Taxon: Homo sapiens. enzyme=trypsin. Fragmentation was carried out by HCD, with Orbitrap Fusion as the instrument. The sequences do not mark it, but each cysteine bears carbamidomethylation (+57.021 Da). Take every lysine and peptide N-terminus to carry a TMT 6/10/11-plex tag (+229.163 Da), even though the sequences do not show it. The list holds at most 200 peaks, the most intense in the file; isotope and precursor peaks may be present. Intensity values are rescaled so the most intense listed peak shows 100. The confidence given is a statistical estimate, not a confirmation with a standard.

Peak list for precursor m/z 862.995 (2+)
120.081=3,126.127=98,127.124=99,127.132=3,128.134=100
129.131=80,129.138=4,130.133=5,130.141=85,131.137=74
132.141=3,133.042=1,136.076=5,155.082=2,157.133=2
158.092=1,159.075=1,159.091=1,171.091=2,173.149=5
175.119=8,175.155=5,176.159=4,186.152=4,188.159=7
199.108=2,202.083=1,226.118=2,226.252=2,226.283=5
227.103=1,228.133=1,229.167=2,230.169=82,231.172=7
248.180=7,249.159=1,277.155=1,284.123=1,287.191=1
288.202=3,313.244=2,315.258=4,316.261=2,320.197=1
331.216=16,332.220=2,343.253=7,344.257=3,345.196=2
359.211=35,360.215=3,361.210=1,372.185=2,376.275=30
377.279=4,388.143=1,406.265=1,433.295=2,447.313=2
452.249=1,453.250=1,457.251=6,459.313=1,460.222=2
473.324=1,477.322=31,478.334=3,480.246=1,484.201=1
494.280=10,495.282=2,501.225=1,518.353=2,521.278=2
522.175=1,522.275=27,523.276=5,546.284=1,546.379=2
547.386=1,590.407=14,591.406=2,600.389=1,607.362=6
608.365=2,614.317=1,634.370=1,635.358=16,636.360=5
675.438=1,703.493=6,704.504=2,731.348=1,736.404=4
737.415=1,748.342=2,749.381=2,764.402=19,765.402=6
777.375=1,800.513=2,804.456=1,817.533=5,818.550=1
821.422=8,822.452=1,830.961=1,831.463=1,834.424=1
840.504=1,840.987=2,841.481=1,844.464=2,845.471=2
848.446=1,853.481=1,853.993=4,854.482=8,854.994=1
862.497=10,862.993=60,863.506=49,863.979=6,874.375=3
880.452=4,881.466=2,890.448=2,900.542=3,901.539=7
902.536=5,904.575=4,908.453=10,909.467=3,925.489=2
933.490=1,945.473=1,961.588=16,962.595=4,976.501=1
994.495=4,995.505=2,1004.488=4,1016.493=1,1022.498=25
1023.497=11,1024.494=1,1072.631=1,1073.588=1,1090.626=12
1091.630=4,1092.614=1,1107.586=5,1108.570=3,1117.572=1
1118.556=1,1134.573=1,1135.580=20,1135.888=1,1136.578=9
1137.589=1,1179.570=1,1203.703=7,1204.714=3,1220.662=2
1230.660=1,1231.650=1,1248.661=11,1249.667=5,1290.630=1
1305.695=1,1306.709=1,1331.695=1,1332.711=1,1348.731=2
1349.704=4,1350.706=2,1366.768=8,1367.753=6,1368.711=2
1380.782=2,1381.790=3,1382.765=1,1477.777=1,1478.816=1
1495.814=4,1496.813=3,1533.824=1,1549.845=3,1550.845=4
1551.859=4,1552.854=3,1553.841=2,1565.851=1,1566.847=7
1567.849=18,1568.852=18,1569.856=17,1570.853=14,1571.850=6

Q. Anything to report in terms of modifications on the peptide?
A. Nope.

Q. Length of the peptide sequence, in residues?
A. Its length is 11 residues.

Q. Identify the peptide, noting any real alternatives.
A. EYLEGSNLITK
Match probability: 0.99
Other possibilities: none found

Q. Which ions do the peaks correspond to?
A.
128.134 → reporter
127.124 → reporter
126.127 → reporter
130.141 → reporter
230.169 → cleaved tag
129.131 → reporter
131.137 → reporter
862.993 → p^2
359.211 → b1
477.322 → y2
376.275 → y1
522.275 → b2
1022.498 → b7
1135.580 → b8
764.402 → b4
635.358 → b3
961.588 → y7
331.216 → a1
590.407 → y3
1090.626 → y8
1023.497 → b7 M+1
1248.661 → b9
908.453 → b6
494.280 → a2
1136.578 → b8 M+1
821.422 → b5
1366.768 → y10
854.482 → p-NH3^2
1203.703 → y9
231.172 → cleaved tag M+1
607.362 → a3
703.493 → y4
765.402 → b4 M+1
1107.586 → a8
1249.667 → b9 M+1
817.533 → y5
636.360 → b3 M+1
136.076 → immonium Y
523.276 → b2 M+1
130.133 → reporter
736.404 → a4
1091.630 → y8 M+1
1349.704 → b10
962.595 → y7 M+1
904.575 → y6
994.495 → a7
1004.488 → b7-H2O
853.993 → p-H2O^2
129.138 → reporter
377.279 → y1 M+1
132.141 → reporter M+1
360.215 → b1 M+1
1204.714 → y9 M+1
127.132 → reporter
591.406 → y3 M+1
1350.706 → b10 M+1
890.448 → b6-H2O
608.365 → a3 M+1
495.282 → a2 M+1
372.185 → internal GSNL
995.505 → a7 M+1
800.513 → y5-NH3
332.220 → a1 M+1
1220.662 → a9
249.159 → internal YL-CO
1118.556 → b8-NH3
1117.572 → b8-H2O
1024.494 → b7 M+2
1231.650 → b9-NH3
1331.695 → b10-H2O
277.155 → internal YL
1073.588 → y8-NH3
459.313 → y2-H2O
1230.660 → b9-H2O
202.083 → internal SN
228.133 → internal NL
388.143 → internal EGSN
1137.589 → b8 M+2

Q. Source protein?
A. SLIT-ROBO Rho GTPase-activating protein 1 (SRGAP1, Q7Z6B7), residues 445 to 455.

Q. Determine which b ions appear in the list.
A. b1, b2, b3, b4, b5, b6, b7, b8, b9 and b10.

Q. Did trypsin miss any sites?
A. Count: 0.

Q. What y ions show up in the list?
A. y1, y2, y3, y4, y5, y6, y7, y8, y9 and y10.